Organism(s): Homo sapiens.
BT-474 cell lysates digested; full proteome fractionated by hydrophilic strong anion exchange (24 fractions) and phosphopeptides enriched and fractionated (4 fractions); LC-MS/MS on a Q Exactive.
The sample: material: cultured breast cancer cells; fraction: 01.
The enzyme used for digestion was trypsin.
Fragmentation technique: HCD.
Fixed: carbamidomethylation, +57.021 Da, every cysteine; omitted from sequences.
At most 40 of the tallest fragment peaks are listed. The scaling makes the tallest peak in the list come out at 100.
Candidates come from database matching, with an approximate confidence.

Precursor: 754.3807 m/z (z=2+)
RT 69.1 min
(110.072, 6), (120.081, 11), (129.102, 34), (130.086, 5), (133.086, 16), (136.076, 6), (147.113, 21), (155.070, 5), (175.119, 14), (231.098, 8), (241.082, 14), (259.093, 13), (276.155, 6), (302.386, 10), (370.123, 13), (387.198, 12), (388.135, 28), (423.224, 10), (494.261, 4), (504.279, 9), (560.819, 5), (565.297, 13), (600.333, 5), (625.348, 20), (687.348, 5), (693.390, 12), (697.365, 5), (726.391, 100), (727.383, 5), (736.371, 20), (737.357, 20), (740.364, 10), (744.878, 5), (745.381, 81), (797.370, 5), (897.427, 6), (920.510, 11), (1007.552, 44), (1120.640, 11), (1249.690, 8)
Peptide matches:
1. EEEISNLKAAFEK: very likely
Modified residues: none
Elemental formula: C66H106N16O24
Monoisotopic mass: 1506.7566 Da
Mass error: -6.5 ppm
Share of listed intensity explained: 61%
From protein: Rho-associated protein kinase 1 (ROCK1, Q13464)
Location: 978-990
Species: Homo sapiens
Order not fixed by the main ion series: N6-L7
Interpreted peaks: 120.081 (imm F) | 129.102 (y1-H2O) | 130.086 (y1-NH3) | 147.113 (y1) | 231.098 (a2) | 241.082 (b2-H2O) | 259.093 (b2) | 276.155 (y2) | 370.123 (b3-H2O) | 388.135 (b3) | 423.224 (y3) | 494.261 (y4) | 504.279 (y9++) | 560.819 (y10++) | 565.297 (y5) | 625.348 (y11++) | 693.390 (y6) | 745.381 (parent-H2O++) | 797.370 (b7-H2O) | 920.510 (y8) | 1007.552 (y9) | 1120.640 (y10) | 1249.690 (y11)